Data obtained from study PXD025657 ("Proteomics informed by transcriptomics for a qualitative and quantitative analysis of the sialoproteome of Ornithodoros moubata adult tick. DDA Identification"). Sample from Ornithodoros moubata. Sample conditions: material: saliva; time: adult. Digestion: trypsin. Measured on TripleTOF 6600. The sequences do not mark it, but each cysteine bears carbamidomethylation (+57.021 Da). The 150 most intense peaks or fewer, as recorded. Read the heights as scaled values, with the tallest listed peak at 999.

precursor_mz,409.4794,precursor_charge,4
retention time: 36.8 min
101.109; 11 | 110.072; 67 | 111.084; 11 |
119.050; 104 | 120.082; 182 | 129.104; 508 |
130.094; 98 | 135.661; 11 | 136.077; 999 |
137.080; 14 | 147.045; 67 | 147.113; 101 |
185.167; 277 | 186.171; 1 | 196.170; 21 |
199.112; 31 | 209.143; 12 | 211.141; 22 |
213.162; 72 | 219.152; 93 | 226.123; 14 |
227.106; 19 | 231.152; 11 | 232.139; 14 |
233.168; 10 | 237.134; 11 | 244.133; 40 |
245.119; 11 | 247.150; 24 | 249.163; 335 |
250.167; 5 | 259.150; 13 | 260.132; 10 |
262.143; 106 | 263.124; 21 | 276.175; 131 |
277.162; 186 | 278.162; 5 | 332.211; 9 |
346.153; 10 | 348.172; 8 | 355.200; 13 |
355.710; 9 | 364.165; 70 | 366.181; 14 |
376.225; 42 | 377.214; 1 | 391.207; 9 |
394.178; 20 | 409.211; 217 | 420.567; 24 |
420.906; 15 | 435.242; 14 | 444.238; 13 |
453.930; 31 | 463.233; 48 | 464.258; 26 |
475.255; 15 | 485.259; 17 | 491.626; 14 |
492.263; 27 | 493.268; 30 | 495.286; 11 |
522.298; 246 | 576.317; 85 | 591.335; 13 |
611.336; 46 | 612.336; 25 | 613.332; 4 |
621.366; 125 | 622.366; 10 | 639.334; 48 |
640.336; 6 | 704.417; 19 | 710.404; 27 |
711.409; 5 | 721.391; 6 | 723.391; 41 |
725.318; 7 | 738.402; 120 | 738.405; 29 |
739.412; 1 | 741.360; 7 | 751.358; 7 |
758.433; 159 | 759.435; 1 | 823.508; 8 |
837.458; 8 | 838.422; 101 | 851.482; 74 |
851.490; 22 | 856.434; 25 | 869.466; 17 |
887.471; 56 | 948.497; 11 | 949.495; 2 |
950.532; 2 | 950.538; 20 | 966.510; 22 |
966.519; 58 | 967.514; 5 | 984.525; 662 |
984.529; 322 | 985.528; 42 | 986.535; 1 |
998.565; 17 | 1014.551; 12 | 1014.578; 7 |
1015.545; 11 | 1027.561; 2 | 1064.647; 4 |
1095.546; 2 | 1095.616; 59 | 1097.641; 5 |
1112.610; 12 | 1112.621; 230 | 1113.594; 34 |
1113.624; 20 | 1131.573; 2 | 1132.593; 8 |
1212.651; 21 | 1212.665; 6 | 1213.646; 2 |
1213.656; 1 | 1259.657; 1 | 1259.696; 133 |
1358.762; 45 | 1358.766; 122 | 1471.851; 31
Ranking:
1. YLVFKPEHVLFDK (confidence 99%)
Elemental formula: C81H119N17O19; Calculated mass: 1633.8868 Da; Precursor mass error: +1.0 ppm; Backbone bonds with an ion: 11 of 12; Protein: Vitellogenin-1 (A0A1Z5KZW8); Residues: 22-34; Order not fixed by the main ion series: L10-F11
Peak identities:
m/z 147.113: y1
m/z 262.143: y2
m/z 522.298: y4
m/z 621.366: y5
m/z 758.433: y6
m/z 887.471: y7
m/z 444.238: y7++
m/z 984.525: y8
m/z 1112.610: y9
m/z 1259.696: y10
m/z 420.567: y10+++
m/z 1358.762: y11
m/z 1471.851: y12
m/z 277.162: b2
m/z 376.225: b3
m/z 1014.551: b8
m/z 129.104: y1-H2O
m/z 244.133: y2-H2O
m/z 245.119: y2-NH3
m/z 391.207: y3-H2O
m/z 869.466: y7-H2O
m/z 435.242: y7-H2O++
m/z 966.510: y8-H2O
m/z 259.150: b2-H2O
m/z 1095.616: b9-H2O
m/z 249.163: a2
m/z 185.167: LV-CO internal
m/z 199.112: PE-CO internal
m/z 213.162: LV internal
m/z 227.106: PE internal
m/z 276.175: FK internal
m/z 346.153: PEH-H2O internal
m/z 348.172: EHV-H2O internal
m/z 355.200: KPE internal
m/z 364.165: PEH internal
m/z 366.181: EHV internal
m/z 463.233: PEHV internal
m/z 492.263: KPEH internal
m/z 576.317: PEHVL internal
m/z 723.391: PEHVLF internal
m/z 101.109: Imm-K
m/z 110.072: Imm-H
m/z 120.082: Imm-F
m/z 136.077: Imm-Y
m/z 137.080: Imm-Y isotope
m/z 186.171: LV-CO internal isotope
m/z 250.167: a2 isotope
m/z 278.162: b2 isotope
m/z 420.906: y10+++ isotope
m/z 622.366: y5 isotope
m/z 759.435: y6 isotope
m/z 967.514: y8-H2O isotope
m/z 985.528: y8 isotope
m/z 986.535: y8 2nd isotope